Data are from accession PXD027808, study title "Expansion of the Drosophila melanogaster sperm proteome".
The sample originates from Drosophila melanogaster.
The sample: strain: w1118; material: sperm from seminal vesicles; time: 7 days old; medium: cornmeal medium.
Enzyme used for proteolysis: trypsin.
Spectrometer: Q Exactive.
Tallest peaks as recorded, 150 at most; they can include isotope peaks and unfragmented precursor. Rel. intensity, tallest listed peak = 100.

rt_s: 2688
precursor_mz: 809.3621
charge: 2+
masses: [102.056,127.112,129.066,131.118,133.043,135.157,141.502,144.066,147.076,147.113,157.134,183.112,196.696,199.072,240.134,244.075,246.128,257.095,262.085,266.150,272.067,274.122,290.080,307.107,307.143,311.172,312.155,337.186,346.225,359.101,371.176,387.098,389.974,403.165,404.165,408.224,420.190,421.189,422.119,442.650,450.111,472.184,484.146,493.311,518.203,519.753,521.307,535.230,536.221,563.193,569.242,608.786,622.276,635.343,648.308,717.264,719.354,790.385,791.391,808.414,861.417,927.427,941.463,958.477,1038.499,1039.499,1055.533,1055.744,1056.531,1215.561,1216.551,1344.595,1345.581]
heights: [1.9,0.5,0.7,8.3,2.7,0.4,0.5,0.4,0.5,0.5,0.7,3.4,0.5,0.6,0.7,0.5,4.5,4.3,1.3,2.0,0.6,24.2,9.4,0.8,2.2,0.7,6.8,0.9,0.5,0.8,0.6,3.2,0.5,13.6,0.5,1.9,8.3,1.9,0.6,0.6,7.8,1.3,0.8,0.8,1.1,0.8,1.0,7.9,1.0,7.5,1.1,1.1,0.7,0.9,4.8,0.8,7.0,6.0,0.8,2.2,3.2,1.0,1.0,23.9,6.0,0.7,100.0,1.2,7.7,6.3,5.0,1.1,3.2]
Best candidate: LC[Carbamidomethyl]EC[Carbamidomethyl]PPAAAINNC[Carbamidomethyl]K, 99%
Modified residues: carbamidomethylation on C2, carbamidomethylation on C4 and carbamidomethylation on C13 | Molecular formula: C65H108N20O22S3 | Matched intensity: 80% | Cleavages seen: 11 of 13 | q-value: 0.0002
Fragment ions: 1055.533 y_10, 274.122 b_2, 958.477 y_9, 403.165 b_3, 290.080 internal C[Carbamidomethyl]E, 535.230 y_4, 450.111 internal C[Carbamidomethyl]EC[Carbamidomethyl], 1056.531 y_10 isotope, 563.193 b_4, 719.354 y_6, 1215.561 y_11, 1038.499 y_10-NH3, 790.385 y_7, 648.308 y_5, 246.128 a_2, 861.417 y_8, 133.043 immonium C(cam), 307.143 y_2, 266.150 internal PPA, 408.224 internal PPAAA, 102.056 immonium E, 262.085 internal C[Carbamidomethyl]E-CO, 1344.595 y_12, 518.203 y_4-NH3, 941.463 y_9-NH3, 521.307 internal PPAAAI, 337.186 internal PPAA, 519.753 y_10-NH3^2, 791.391 y_7 isotope, 311.172 internal PAAA, 240.134 internal PAA, 1039.499 y_10-NH3 isotope, 147.113 y_1, 404.165 b_3 isotope